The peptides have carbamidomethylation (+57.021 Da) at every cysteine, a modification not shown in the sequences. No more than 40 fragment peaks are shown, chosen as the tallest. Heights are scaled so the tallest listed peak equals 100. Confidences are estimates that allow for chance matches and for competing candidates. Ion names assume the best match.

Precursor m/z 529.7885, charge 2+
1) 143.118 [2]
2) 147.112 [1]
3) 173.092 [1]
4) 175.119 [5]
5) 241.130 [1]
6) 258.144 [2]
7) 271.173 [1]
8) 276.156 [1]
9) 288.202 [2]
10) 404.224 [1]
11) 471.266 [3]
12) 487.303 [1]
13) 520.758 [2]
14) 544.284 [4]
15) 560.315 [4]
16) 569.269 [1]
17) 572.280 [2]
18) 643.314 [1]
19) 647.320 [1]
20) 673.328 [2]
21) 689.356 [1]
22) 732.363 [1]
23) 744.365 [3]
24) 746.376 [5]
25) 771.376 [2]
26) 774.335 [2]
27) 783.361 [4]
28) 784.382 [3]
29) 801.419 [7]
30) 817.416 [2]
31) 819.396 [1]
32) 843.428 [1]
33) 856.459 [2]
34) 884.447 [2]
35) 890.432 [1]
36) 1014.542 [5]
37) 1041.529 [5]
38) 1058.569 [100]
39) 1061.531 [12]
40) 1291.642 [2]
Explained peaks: 175.12 -> y1 +R | 288.20 -> y2 +L | 487.30 -> y4 +AQ | 801.42 -> y7 +GQE | 572.28 -> b5 | 643.31 -> b6 +A | 771.38 -> b7 +Q | 884.45 -> b8 +L | 271.17 -> y2-NH3 | 784.38 -> y7-NH3 | 241.13 -> b2-NH3 | 544.28 -> a5 | 856.46 -> a8 | 1058.57 -> prec
Peptide: TRGQEAQLR 90%
Mods: none
Elemental formula: C42H75N17O15
Calculated monoisotopic mass: 1057.5629 Da
Precursor error: -0.4 ppm
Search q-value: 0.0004
Taxon: Homo sapiens
Stretches of unproven order: T1-R2, G3-E5

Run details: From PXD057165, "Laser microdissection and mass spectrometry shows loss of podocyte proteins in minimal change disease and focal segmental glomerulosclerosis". Organism of origin: Homo sapiens. Observational proteomic study comparing podocyte proteins in laser-microdissected glomeruli from kidney biopsies of adults with minimal change disease and primary focal segmental glomerulosclerosis against membranous nephropathy (proteinuric control) and time-zero kidney transplant biopsies (nonproteinuric control). Each case was processed and analysed separately by label-free LC-MS/MS. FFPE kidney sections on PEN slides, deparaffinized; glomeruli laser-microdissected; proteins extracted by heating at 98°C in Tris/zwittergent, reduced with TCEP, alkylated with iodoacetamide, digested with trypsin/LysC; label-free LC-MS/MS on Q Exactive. Digest: trypsin. Spectra were acquired on Q Exactive.